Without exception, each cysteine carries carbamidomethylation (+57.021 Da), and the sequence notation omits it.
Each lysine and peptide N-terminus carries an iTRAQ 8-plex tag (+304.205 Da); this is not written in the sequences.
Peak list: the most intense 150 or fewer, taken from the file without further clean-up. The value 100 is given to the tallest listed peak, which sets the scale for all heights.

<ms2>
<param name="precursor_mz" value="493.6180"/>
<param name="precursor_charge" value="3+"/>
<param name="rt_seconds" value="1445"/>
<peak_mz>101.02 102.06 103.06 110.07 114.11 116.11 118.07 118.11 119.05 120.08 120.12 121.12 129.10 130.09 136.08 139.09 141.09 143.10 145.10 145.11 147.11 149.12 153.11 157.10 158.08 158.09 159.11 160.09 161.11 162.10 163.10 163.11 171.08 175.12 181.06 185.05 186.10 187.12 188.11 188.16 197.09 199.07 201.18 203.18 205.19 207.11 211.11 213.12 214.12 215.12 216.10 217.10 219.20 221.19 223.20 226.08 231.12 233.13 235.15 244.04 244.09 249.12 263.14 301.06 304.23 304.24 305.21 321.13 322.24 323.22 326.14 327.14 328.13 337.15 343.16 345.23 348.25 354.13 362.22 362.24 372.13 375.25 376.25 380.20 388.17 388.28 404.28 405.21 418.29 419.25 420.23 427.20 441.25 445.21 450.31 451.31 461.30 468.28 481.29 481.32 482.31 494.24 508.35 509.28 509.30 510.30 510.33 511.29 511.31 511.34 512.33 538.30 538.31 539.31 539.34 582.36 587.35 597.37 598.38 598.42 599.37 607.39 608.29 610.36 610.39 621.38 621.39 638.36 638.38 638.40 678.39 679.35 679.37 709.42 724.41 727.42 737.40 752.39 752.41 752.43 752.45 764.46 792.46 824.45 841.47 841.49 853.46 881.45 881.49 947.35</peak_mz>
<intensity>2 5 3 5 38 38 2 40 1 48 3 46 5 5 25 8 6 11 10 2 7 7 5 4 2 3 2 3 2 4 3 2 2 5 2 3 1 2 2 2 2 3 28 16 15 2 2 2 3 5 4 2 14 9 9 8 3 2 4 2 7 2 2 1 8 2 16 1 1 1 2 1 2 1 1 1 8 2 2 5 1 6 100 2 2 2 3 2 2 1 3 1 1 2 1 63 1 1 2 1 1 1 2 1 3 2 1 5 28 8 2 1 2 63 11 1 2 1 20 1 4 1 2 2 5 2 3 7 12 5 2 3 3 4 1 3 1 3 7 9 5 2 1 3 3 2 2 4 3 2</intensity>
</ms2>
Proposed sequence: AYVNEFK - almost certain
Explained intensity: 54%
Bonds covered: 6 of 6
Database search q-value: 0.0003
Source protein: Peptidase M1 leukotriene A4 hydrolase/aminopeptidase C-terminal domain-containing protein (RNPEP, A0ABI7YND1)
Species: Felis catus
Residues the ladder does not order: none
Ion assignments:
376.25 → b1
539.31 → b2
451.31 → y1
121.12 → tag reporter
118.11 → tag reporter
114.11 → tag reporter
116.11 → tag reporter
511.31 → a2
136.08 → imm Y
598.38 → y2
305.21 → cleaved tag
638.38 → b3
752.43 → b4
226.08 → int NE-H2O
348.25 → a1
244.09 → int NE
102.06 → imm E
610.39 → a3
881.45 → b5
709.42 → y3-H2O
216.10 → int NE-CO
727.42 → y3
824.45 → y4-NH3
120.12 → tag reporter
841.47 → y4
263.14 → int YV

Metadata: Species: Felis catus. The digesting enzyme was trypsin. The mass spectrometer was TripleTOF 5600.